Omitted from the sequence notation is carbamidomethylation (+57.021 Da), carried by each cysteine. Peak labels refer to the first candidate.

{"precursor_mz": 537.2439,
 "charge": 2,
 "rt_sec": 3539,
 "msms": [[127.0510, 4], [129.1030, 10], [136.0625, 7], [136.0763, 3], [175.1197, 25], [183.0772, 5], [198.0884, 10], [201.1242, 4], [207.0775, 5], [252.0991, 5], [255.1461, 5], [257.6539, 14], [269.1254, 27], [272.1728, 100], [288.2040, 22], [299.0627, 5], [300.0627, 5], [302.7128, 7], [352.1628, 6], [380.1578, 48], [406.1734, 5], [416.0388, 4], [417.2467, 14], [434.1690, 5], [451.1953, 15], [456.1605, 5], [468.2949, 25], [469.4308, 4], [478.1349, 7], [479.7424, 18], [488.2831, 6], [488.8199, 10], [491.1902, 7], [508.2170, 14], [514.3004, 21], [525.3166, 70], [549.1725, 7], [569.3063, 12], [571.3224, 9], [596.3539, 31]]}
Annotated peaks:
ion	m/z
y1 +R	175.1197
y2 +P	272.1728
y4 +PV	468.2949
y5 +G	525.3166
y6 +A	596.3539
b2 +[-17.0265]-QA	183.0772
b4 +S[+79.9663]Q	478.1349
b5 +A	549.1725
y2-NH3	255.1461
b3-H3PO4	252.0991
b4-H3PO4	380.1578
b5-H3PO4	451.1953
b6-H3PO4	508.2170
Top hit: [-17.0265]-QAS[+79.9663]QAGPVPR, secure, 99%
Mods: cyclisation to pyroglutamate on the N-terminus and phosphorylation on S3
Molecular formula: C42H69N14O17P
Monoisotopic mass: 1072.4703 Da
Bond coverage: 6 of 9
Protein match: Synapsin-1 (SYN1, P17600)
Taxon: Homo sapiens
Neutral mass: 1072.473 Da

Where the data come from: Derived from Homo sapiens. Experimental condition: material: brain tissue, perirhinal cortex; clinical group: Alzheimer's disease (Braak stage III-IV); extract: Fe(III)-IMAC phosphopeptide enrichment. For digestion, trypsin was used. These are HCD spectra acquired on Q Exactive HF.